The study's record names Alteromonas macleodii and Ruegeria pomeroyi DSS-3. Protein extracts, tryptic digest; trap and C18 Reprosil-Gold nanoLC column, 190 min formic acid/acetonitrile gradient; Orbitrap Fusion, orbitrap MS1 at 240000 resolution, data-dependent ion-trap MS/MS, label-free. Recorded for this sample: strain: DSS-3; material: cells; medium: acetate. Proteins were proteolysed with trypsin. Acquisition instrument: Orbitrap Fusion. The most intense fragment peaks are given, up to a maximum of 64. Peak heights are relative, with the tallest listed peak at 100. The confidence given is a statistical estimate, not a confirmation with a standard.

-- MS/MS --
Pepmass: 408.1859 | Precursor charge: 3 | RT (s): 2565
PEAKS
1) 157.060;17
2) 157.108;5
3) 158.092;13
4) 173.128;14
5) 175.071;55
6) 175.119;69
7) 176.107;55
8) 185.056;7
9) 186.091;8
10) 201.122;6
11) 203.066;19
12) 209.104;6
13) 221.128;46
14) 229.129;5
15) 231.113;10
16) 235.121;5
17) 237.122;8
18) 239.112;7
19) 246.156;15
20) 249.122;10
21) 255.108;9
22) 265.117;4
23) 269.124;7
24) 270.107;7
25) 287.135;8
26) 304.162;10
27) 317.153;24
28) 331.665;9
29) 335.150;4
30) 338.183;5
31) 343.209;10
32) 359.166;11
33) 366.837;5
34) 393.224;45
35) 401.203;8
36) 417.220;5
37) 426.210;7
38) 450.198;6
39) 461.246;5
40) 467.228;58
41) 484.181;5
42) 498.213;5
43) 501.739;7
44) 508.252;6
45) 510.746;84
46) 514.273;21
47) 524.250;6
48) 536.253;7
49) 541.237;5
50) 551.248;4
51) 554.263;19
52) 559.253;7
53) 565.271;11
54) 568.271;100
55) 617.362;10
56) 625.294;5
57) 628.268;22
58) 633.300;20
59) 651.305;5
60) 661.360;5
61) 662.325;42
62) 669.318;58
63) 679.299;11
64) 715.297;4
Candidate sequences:
#1 DSSDRPGDFAR (confidence 0.99)
Mods: none | Chemical formula: C49H75N17O20 | Theoretical neutral mass: 1221.5374 Da | Explained intensity: 46% | Bonds covered: 9 of 10 | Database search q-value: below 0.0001 | Taxon: Ruegeria pomeroyi | Neutral mass: 1221.536 Da
Fragment annotation: y1 = 175.119 | y2 = 246.156 | y3 = 393.224 | y4 = 508.252 | y5 = 565.271 | y6 = 662.325 | y6^2 = 331.665 | y8^2 = 467.228 | y9^2 = 510.746 | y10^2 = 554.263 | b2 = 203.066 | b7 = 715.297 | y1-18 = 157.108 | y1-17 = 158.092 | y2-17 = 229.129 | y7-17^2 = 401.203 | y9-18^2 = 501.739 | b2-18 = 185.056 | a2 = 175.071 | internal PGD = 270.107 | internal SDR = 359.166 | internal DRPG = 426.210